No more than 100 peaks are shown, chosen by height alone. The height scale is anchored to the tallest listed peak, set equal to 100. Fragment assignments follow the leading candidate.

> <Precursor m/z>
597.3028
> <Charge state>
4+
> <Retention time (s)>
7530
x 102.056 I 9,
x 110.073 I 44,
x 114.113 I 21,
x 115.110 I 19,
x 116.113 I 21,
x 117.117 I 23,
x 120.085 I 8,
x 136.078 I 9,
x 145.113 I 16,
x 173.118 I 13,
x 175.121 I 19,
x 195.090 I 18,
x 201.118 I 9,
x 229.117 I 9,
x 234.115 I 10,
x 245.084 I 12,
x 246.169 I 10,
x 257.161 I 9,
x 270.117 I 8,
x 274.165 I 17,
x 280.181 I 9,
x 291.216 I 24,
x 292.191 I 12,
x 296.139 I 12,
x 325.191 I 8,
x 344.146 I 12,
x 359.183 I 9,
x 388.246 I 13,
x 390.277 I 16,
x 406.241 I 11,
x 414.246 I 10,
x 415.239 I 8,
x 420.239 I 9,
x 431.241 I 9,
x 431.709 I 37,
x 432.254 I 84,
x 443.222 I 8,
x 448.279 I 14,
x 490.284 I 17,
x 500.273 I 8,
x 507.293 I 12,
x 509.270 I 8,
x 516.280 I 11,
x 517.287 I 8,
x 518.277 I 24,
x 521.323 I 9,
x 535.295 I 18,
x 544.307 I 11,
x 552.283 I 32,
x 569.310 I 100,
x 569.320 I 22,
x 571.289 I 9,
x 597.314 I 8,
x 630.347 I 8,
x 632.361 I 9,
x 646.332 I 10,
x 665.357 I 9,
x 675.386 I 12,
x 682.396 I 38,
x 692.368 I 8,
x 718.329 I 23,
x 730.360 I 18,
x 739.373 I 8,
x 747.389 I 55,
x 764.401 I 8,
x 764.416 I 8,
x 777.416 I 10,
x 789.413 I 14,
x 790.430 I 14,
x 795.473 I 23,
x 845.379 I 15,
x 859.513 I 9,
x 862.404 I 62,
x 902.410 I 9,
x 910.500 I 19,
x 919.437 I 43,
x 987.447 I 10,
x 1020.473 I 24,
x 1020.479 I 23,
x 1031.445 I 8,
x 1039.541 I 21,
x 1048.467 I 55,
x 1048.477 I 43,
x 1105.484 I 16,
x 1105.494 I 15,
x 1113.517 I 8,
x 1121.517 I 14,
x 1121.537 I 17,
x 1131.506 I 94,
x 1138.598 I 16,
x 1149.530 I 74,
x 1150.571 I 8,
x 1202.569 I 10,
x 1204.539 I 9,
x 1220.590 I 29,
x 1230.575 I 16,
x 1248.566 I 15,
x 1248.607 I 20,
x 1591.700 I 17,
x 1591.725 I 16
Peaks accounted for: 175.12 is y1+, 432.25 is y4+, 569.32 is y5+, 682.40 is y6+, 795.47 is y7+, 910.50 is y8+, 1039.54 is y9+, 1138.60 is y10+, 448.28 is b2+, 632.36 is b4+, 747.39 is b5+, 862.40 is b6+, 431.71 is b6++, 919.44 is b7+, 1048.48 is b8+, 1149.53 is b9+, 1248.61 is b10+, 1591.73 is b13+, 257.16 is y2-NH3+, 414.25 is y4-H2O+, 552.28 is y5-NH3+, 665.36 is y6-NH3+, 518.28 is b3-NH3+, 730.36 is b5-NH3+, 845.38 is b6-NH3+, 902.41 is b7-NH3+, 1031.45 is b8-NH3+, 1131.51 is b9-H2O+, 1230.58 is b10-H2O+, 1020.48 is a8+, 1220.59 is a10+, 229.12 is internal-VE, 344.15 is internal-VED, 110.07 is imm. H, 114.11 is reporter ion, 115.11 is reporter ion, 116.11 is reporter ion, 117.12 is reporter ion
Peptide call: (itraq4)-FRSPDDGETVVEDLIHGTVR, 99%
Modifications: an iTRAQ 4-plex tag on the N-terminus; Theoretical neutral mass: 2385.2046 Da; Precursor error: -9.4 ppm; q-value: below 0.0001; Protein's organism: Acidithiobacillus ferrooxidans; Residues the ladder does not order: F1-R2, S3-P4, G17-V19

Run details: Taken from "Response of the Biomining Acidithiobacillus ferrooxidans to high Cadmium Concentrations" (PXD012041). Species: Acidithiobacillus ferrooxidans ATCC 53993. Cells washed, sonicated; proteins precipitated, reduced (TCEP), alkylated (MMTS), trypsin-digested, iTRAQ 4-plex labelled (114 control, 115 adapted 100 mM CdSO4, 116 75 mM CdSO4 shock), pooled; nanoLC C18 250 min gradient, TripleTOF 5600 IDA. Conditions of this sample: strain: ATCC 53993; material: cells; itraq mix: control (114), adapted to 100 mM CdSO4 (115), 60 min shock in 75 mM CdSO4 (116). The proteins underwent trypsin digestion. Measurements were performed with TripleTOF 5600 as the instrument.